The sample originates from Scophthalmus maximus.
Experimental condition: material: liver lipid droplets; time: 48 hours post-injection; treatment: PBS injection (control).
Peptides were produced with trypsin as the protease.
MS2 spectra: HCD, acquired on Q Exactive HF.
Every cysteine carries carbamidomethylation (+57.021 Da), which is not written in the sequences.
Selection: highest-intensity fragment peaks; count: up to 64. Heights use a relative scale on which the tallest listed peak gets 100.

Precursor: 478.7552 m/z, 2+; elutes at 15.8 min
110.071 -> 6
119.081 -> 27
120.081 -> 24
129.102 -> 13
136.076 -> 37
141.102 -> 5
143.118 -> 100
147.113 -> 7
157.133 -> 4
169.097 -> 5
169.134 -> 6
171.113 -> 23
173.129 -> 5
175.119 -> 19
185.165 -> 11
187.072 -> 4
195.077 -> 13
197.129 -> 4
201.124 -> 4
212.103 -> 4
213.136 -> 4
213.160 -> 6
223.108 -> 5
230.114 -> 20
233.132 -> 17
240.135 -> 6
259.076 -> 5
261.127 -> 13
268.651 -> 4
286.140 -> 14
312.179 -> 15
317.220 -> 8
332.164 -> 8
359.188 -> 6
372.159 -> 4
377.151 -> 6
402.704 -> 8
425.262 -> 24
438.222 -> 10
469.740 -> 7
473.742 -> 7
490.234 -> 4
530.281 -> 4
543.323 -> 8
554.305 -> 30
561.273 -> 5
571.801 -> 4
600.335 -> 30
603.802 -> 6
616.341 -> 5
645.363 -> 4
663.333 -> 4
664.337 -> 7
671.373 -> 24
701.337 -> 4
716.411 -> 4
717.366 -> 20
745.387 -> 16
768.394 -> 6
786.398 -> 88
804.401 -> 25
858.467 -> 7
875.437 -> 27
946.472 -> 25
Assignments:
- y1 +K, 147.113
- y3 +GL, 317.220
- y6 +GPE, 600.335
- y7 +A, 671.373
- y8 +D, 786.398
- b2 +GI, 171.113
- b3 +D, 286.140
- y1-H2O, 129.102
- y8-H2O, 768.394
- a2, 143.118
Peptide: GIDAGPEGLK
Confidence: 99%
Chemical formula: C41H69N11O15
Precursor mass error: -1.7 ppm
Share of listed intensity explained: 36%
Cleavages seen: 5 of 9
Neutral mass: 955.496 Da
Order not fixed by the main ion series: G1-I2, G5-E7, G8-L9
Probably co-isolated: TQM(ox)LAASYELHR [z=3] - y1 175.119, b2 230.114, y2 312.179, b3 377.151, y3 425.262, b4 490.234, y4 554.305, b5 561.273, y5 717.366, y6 804.401, y7 875.437, y8 946.472